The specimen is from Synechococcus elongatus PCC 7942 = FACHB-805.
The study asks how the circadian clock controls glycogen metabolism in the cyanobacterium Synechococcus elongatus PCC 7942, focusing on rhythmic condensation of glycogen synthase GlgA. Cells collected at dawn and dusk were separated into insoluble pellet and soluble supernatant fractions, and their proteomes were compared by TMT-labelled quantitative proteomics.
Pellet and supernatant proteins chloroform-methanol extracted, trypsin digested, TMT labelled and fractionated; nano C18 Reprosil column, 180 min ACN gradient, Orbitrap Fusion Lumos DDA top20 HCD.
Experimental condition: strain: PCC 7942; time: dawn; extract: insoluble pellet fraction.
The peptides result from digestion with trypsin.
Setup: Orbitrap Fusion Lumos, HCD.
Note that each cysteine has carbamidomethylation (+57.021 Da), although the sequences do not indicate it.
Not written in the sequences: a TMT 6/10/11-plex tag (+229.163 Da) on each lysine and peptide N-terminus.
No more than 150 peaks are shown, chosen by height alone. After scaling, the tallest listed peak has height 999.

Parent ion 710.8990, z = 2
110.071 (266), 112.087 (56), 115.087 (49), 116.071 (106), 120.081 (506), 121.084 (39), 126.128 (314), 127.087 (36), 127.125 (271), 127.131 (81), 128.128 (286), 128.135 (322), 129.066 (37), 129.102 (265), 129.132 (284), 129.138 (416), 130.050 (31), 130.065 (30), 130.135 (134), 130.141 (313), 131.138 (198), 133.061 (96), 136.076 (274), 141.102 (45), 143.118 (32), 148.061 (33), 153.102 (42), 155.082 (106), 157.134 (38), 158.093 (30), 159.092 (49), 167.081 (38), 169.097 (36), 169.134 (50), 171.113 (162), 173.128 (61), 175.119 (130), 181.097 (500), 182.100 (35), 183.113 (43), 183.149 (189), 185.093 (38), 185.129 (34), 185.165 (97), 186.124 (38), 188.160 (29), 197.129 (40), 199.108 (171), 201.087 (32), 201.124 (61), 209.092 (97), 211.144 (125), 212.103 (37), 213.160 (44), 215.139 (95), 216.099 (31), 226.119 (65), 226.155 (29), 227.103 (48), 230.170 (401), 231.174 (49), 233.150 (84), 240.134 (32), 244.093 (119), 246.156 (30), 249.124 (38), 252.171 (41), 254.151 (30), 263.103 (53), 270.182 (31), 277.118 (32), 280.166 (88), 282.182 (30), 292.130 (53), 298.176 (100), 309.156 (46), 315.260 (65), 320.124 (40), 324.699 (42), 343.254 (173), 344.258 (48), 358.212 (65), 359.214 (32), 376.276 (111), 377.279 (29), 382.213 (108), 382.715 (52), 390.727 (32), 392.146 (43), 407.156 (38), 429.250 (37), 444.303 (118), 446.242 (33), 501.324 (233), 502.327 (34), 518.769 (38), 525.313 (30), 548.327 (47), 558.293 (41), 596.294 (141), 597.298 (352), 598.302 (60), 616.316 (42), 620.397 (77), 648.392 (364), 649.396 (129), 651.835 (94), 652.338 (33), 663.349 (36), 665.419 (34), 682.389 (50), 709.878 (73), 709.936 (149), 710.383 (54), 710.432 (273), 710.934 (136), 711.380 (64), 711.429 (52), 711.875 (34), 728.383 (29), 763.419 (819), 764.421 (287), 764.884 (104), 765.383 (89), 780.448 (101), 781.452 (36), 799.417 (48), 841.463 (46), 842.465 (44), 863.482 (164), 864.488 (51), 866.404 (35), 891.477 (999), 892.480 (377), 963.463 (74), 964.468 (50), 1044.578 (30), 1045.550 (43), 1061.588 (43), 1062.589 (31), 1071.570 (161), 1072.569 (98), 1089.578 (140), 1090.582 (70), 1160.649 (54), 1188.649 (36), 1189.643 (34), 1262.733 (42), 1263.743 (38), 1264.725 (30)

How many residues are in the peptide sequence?
Residue count: 11.

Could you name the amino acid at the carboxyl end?
Threonine, T.

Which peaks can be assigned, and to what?
- 891.48: b6
- 763.42: b5
- 120.08: F immonium
- 129.14: reporter ion
- 230.17: whole tag
- 892.48: b6 isotope
- 648.39: b4
- 128.14: reporter ion
- 126.13: reporter ion
- 130.14: reporter ion
- 764.42: b5 isotope
- 128.13: reporter ion
- 129.13: reporter ion
- 127.13: reporter ion
- 501.32: b3
- 131.14: reporter ion
- 343.25: b1
- 863.48: a6
- 1071.57: b8-H2O
- 1089.58: b8
- 130.14: reporter ion
- 649.40: b4 isotope
- 444.30: b2
- 298.18: int. PTV
- 1072.57: b8-H2O isotope
- 215.14: y2-H2O
- 280.17: int. PTV-H2O
- 233.15: y2
- 127.13: reporter ion
- 620.40: a4
- 1090.58: b8 isotope
- 315.26: a1
- 1160.65: a9
- 864.49: a6 isotope
- 231.17: whole tag isotope
- 344.26: b1 isotope
- 1061.59: a8
- 320.12: int. GFD
- 121.08: F immonium isotope
- 1188.65: b9
- 502.33: b3 isotope
- 1189.64: b9 isotope
- 1062.59: a8 isotope

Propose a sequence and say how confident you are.
- LTGFDQPTVIT (99%)

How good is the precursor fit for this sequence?
Error in ppm: +1.6 (calculated m/z 710.8979).

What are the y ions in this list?
y2.

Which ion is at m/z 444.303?
The peak at m/z 444.303 comes from b2, that is, the first 2 residues (LT), charge 1+.

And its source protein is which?
phosphoglucomutase (alpha-D-glucose-1,6-bisphosphate-dependent) (Synpcc7942_0156, Q31RY1), residues 533 to 543.